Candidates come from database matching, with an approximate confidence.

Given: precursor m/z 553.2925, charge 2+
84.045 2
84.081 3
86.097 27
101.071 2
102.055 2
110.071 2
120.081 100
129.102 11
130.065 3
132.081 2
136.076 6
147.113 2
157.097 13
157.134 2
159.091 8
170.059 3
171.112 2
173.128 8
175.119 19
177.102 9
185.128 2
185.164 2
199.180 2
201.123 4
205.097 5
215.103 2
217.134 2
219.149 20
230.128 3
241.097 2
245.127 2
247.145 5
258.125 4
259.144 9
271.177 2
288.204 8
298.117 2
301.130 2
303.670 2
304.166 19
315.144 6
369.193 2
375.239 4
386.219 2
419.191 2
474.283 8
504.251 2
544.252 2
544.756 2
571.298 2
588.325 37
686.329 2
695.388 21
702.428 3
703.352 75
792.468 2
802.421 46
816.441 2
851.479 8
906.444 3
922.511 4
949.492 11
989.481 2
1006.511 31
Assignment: VGFVDNWLR
Confidence: high, 99%
Lower-ranked matches: none in contention
Monoisotopic mass: 1104.5716 Da
Mass error: -1.1 ppm
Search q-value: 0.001
Precursor neutral mass: 1104.570 Da
Fragment assignments:
84.045 2 unassigned
84.081 3 unassigned
86.097 27 Imm-L/I
101.071 2 unassigned
102.055 2 unassigned
110.071 2 unassigned
120.081 100 Imm-F
129.102 11 a2
130.065 3 unassigned
132.081 2 unassigned
136.076 6 unassigned
147.113 2 unassigned
157.097 13 b2
157.134 2 unassigned
159.091 8 Imm-W
170.059 3 unassigned
171.112 2 unassigned
173.128 8 unassigned
175.119 19 y1
177.102 9 internal GF-CO
185.128 2 unassigned
185.164 2 unassigned
199.180 2 unassigned
201.123 4 unassigned
205.097 5 internal GF
215.103 2 internal VD
217.134 2 unassigned
219.149 20 internal FV-CO
230.128 3 unassigned
241.097 2 unassigned
245.127 2 unassigned
247.145 5 internal FV
258.125 4 unassigned
259.144 9 unassigned
271.177 2 y2-NH3
288.204 8 y2
298.117 2 unassigned
301.130 2 internal NW
303.670 2 unassigned
304.166 19 b3
315.144 6 unassigned
369.193 2 unassigned
375.239 4 unassigned
386.219 2 unassigned
419.191 2 internal GFVD
474.283 8 y3
504.251 2 unassigned
544.252 2 unassigned
544.756 2 unassigned
571.298 2 y4-NH3
588.325 37 y4
686.329 2 y5-NH3
695.388 21 unassigned
702.428 3 unassigned
703.352 75 y5
792.468 2 unassigned
802.421 46 y6
816.441 2 unassigned
851.479 8 unassigned
906.444 3 unassigned
922.511 4 unassigned
949.492 11 y7
989.481 2 y8-NH3
1006.511 31 y8

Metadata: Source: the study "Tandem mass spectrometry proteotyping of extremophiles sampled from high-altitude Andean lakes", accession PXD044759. The protease used was trypsin. What were the spectra measured on? Q Exactive HF.